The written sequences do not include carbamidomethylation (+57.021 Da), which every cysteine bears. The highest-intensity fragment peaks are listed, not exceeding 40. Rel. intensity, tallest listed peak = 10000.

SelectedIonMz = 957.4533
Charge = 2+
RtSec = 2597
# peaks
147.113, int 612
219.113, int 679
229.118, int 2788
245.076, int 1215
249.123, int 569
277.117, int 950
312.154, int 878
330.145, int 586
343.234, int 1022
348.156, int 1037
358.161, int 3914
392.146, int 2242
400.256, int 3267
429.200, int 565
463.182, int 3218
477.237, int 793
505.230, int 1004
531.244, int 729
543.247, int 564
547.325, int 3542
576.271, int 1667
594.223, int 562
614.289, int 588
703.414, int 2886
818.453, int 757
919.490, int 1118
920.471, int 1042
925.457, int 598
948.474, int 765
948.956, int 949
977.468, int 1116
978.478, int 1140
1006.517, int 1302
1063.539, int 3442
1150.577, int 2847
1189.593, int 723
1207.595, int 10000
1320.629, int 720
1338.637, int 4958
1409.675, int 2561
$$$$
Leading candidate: LDEFAMGSGSTDGVFGPVK (prob. 99%)
Formula: C84H128N20O29S; Explained intensity: 85%; Bonds covered: 14 of 18; Measured neutral mass: 1912.892 Da; Termini: one end was not made by the enzyme; Order taken from the database: L1-D2, T11-D12, G13-V14, P17-V18
Interpreted peaks:
| m/z | ion |
|---|---|
| 147.113 | y1+ |
| 219.113 | internal FA |
| 229.118 | b2+ |
| 245.076 | internal DE |
| 249.123 | internal EF-CO |
| 277.117 | internal EF |
| 330.145 | internal EFA-H2O |
| 343.234 | y3+ |
| 348.156 | internal EFA |
| 358.161 | b3+ |
| 392.146 | internal DEF |
| 400.256 | y4+ |
| 463.182 | internal DEFA |
| 477.237 | a4+ |
| 505.230 | b4+ |
| 547.325 | y5+ |
| 576.271 | b5+ |
| 703.414 | y7+ |
| 919.490 | y9+ |
| 1006.517 | y10+ |
| 1063.539 | y11+ |
| 1150.577 | y12+ |
| 1189.593 | y13-H2O+ |
| 1207.595 | y13+ |
| 1320.629 | y14-H2O+ |
| 1338.637 | y14+ |
| 1409.675 | y15+ |

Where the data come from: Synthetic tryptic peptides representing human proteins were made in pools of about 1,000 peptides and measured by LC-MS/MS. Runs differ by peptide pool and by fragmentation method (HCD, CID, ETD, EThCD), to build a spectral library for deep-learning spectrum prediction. Experimental condition: run type: standard; material: synthetic tryptic peptide pool. Fragmentation by HCD; spectra measured on Orbitrap Fusion ETD. Sample: chemically synthesised peptides.